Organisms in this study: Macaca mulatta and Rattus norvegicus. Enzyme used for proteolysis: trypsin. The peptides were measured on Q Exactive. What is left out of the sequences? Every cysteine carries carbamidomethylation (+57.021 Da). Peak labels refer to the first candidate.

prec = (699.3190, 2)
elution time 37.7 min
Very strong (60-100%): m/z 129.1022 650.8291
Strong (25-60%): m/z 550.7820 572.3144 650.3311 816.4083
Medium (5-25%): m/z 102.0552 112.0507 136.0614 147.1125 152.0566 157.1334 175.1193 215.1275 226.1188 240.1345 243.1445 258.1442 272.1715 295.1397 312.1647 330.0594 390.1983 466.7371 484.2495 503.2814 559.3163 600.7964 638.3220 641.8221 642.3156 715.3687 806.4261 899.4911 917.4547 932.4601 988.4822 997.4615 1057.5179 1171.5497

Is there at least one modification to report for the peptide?
Yes, it bears phosphorylation on S3.

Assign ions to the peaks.
147.1125 [y1+], 390.1983 [y3+], 503.2814 [y4+], 816.4083 [y7+], 917.4547 [y8+], 243.1445 [b2+], 129.1022 [y1-H2O+], 258.1442 [y2-H2O+], 1057.5179 [y10-H3PO4+], 1171.5497 [y11-H3PO4+], 226.1188 [b2-NH3+], 312.1647 [b3-H3PO4+], 484.2495 [b5-H3PO4+], 650.3311 [parent-H3PO4++], 102.0552 [imm. E], 650.8291 [parent-H3PO4++ iso1]

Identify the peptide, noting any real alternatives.
KNS(ph)ATPSELNEK
Est. probability: 0.95
Other contenders: none close

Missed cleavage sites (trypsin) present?
Count: 1. Location: after K1.

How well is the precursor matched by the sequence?
The calculated m/z is 699.3190, so the error is -0.1 ppm.

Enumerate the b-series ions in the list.
b2.

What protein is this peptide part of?
Optineurin (OPTN, Q861Q8, Macaca mulatta), residues 334 to 345; it is shared, with other genes numbering 5.